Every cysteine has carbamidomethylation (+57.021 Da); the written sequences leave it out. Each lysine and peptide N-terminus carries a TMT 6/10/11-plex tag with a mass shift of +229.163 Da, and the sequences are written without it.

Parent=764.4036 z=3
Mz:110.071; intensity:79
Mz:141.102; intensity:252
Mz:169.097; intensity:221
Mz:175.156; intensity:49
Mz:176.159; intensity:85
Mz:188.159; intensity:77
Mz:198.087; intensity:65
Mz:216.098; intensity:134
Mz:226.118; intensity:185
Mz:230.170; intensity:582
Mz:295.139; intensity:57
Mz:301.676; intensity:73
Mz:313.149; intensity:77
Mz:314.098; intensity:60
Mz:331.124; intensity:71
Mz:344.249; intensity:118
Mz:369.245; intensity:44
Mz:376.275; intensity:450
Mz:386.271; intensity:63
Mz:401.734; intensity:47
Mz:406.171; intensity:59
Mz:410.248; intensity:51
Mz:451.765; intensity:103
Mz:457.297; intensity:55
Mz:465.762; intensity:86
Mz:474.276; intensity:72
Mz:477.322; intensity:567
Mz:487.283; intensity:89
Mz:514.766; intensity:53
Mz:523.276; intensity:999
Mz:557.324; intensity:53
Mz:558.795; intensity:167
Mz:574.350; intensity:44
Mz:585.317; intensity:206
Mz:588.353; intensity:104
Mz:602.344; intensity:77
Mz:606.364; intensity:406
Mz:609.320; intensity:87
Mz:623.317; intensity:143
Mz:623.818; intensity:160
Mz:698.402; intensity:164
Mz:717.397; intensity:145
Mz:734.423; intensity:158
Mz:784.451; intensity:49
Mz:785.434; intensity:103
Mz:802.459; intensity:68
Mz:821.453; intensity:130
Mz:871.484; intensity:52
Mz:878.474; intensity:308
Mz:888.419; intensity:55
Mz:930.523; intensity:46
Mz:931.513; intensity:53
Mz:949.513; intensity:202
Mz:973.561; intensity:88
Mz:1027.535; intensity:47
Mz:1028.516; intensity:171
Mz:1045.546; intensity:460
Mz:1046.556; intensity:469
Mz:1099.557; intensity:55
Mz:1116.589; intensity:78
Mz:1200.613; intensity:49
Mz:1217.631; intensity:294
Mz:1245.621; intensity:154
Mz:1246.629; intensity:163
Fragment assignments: y1 +K at 376.275 | y2 +T at 477.322 | y3 +E at 606.364 | y4 +Q at 734.423 | y5 +S at 821.453 | y6 +G at 878.474 | y7 +A at 949.513 | y8 +P at 1046.556 | b1 +R at 386.271 | b3 +SE at 602.344 | b3^2 at 301.676 | b5 +LS at 802.459 | b5^2 at 401.734 | b6 +Q at 930.523 | b6^2 at 465.762 | b7 +D at 1045.546 | b7^2 at 523.276 | b8 +A at 1116.589 | b8^2 at 558.795 | b9 +E at 1245.621 | b9^2 at 623.317 | y3-H2O at 588.353 | y4-NH3 at 717.397 | b3-NH3 at 585.317 | b4-NH3 at 698.402 | b5-H2O at 784.451 | b5-NH3 at 785.434 | b7-H2O at 1027.535 | b7-NH3 at 1028.516 | b7-NH3^2 at 514.766 | b8-NH3 at 1099.557 | a3 at 574.350 | a9 at 1217.631 | PA-CO internal at 141.102 | PA internal at 169.097 | SQ-H2O internal at 198.087 | SQ internal at 216.098 | PAG internal at 226.118 | PAGS internal at 313.149 | SQD internal at 331.124 | tag ion at 230.170 | b9^2 iso1 at 623.818 | b9 iso1 at 1246.629
Peptide call: RSELSQDAEPAGSQETK
Assignment confidence: 99%
Precursor mass error: +3.6 ppm
Explained intensity: 86%
Bonds covered: 14 of 16
Protein's organism: Homo sapiens
Stretches of unproven order: S2-E3, L4-S5

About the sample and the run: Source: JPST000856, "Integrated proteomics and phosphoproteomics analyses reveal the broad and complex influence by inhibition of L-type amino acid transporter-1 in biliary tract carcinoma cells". This sample is of Homo sapiens origin. Conditions of this sample: strain: KKU-213; material: biliary tract cancer cells; extract: whole proteome. Digestion was done with trypsin. MS instrument: Q Exactive.